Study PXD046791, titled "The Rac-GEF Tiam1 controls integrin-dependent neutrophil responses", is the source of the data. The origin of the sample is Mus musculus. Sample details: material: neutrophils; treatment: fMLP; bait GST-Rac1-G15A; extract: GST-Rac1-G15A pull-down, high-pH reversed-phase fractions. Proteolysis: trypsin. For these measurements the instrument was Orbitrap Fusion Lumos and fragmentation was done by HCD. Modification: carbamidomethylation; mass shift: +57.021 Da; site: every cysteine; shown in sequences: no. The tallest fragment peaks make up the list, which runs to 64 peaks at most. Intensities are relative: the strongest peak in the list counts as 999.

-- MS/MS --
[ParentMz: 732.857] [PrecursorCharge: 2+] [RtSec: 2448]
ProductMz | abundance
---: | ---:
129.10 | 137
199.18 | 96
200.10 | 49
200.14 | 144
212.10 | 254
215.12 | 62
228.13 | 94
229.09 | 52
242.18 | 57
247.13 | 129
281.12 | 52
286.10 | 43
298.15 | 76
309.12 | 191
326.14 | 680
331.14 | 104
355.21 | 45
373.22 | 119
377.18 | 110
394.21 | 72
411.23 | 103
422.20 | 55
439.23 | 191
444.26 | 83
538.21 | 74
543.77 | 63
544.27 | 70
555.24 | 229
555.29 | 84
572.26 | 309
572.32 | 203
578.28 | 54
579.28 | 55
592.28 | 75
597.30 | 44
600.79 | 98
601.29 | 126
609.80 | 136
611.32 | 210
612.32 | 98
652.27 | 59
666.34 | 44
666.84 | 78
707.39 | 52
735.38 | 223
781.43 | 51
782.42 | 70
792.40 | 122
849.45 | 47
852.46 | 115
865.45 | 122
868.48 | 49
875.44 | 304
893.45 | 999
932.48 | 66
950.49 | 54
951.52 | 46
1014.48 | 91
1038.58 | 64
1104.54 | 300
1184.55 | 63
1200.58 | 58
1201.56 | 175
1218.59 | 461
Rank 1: KLMAQYGTPNNID
Probability: 99%
Modifications: none | Formula: C63H101N17O21S | Explained intensity: 72% | Cleavages seen: 10 of 12 | Source protein: Myeloperoxidase (Mpo, P11247) | Neutral mass: 1463.699 Da
Ion assignments: 200.10 = int(AQ) | 200.14 = int(NI-28) | 212.10 = int(PN) | 228.13 = int(NI) | 229.09 = int(NN) | 242.18 = b(2) | 247.13 = y(2) | 326.14 = int(PNN) | 331.14 = int(MAQ) | 355.21 = b(3)-18 | 373.22 = b(3) | 439.23 = int(PNNI) | 444.26 = b(4) | 543.77 = b(10)-18^2 | 544.27 = b(10)-18^2+i | 555.24 = y(5)-17 | 555.29 = b(5)-17 | 572.26 = y(5) | 572.32 = b(5) | 600.79 = b(11)-18^2 | 601.29 = b(11)-17^2 | 609.80 = b(11)^2 | 666.34 = b(12)^2 | 707.39 = a(6) | 735.38 = b(6) | 792.40 = b(7) | 865.45 = a(8) | 875.44 = b(8)-18 | 893.45 = b(8) | 1104.54 = b(10) | 1200.58 = b(11)-18 | 1201.56 = b(11)-17 | 1218.59 = b(11)